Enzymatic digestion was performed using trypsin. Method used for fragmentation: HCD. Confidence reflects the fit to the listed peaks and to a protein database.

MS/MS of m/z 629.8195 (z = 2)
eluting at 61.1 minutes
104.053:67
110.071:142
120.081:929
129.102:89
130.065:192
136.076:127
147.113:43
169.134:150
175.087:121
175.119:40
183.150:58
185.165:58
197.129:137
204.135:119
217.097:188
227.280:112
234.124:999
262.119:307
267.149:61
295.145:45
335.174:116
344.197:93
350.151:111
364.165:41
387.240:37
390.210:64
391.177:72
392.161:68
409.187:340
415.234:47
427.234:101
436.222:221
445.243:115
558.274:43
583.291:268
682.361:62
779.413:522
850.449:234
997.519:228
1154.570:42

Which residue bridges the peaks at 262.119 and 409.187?
Spacing 147.068 -> phenylalanine (F), residue mass 147.068.

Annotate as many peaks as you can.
[(104.053, "immonium M"), (120.081, "immonium F"), (129.102, "y(1)-H2O+"), (147.113, "y(1)+"), (169.134, "int PV-CO"), (197.129, "int PV"), (204.135, "y(2)+"), (234.124, "a(2)+"), (262.119, "b(2)+"), (267.149, "int FF-CO"), (295.145, "int FF"), (335.174, "y(3)+"), (344.197, "int PVF"), (390.210, "y(7)++"), (391.177, "b(3)-H2O+"), (392.161, "b(3)-NH3+"), (409.187, "b(3)+"), (415.234, "int FAPV"), (436.222, "y(4)+"), (445.243, "int PVFT"), (583.291, "y(5)+"), (682.361, "y(6)+"), (779.413, "y(7)+"), (850.449, "y(8)+"), (997.519, "y(9)+")]

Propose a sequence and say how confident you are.
NFFAPVFTMGK
Probability: 0.99

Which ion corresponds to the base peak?
The ion a(2)+ gives the peak at m/z 234.124; it corresponds to the first 2 residues (NF), charge 1+, minus CO.

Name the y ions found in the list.
y1, y2, y3, y4, y5, y6, y7, y8 and y9.